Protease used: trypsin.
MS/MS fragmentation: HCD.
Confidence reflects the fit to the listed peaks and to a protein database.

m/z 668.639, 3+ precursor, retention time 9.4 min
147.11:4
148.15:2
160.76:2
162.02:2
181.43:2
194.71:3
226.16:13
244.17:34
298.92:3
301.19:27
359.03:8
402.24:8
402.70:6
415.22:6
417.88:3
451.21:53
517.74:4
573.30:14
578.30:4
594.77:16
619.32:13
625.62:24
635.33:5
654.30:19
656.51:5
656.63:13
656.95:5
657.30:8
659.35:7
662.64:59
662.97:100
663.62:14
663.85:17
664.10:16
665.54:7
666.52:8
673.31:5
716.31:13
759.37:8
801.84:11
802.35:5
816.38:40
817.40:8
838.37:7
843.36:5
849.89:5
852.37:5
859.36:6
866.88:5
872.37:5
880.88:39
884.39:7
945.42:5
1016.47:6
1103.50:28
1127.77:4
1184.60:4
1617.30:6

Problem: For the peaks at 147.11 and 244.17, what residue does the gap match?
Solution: The residue matching the gap of 97.06 is proline (P), residue mass 97.05.

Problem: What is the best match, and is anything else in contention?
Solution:
1. ESQRERDSAEGGEGNTGPK: secure, 99%

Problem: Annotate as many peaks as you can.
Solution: y1 (147.11) | y2 (244.17) | y3 (301.19) | y4 (402.24) | y6 (573.30) | y8 (759.37) | y9 (816.38) | y11 (1016.47) | y12 (1103.50) | y18^3 (625.62) | b7^2 (451.21) | b10^2 (594.77) | b13^2 (716.31) | b15^2 (801.84) | b16^2 (852.37) | b17^2 (880.88) | y2-H2O (226.16) | b7-NH3 (884.39) | b16-H2O^2 (843.36) | b17-NH3^2 (872.37) | parent-H2O^3 (662.64) | parent-NH3^3 (662.97)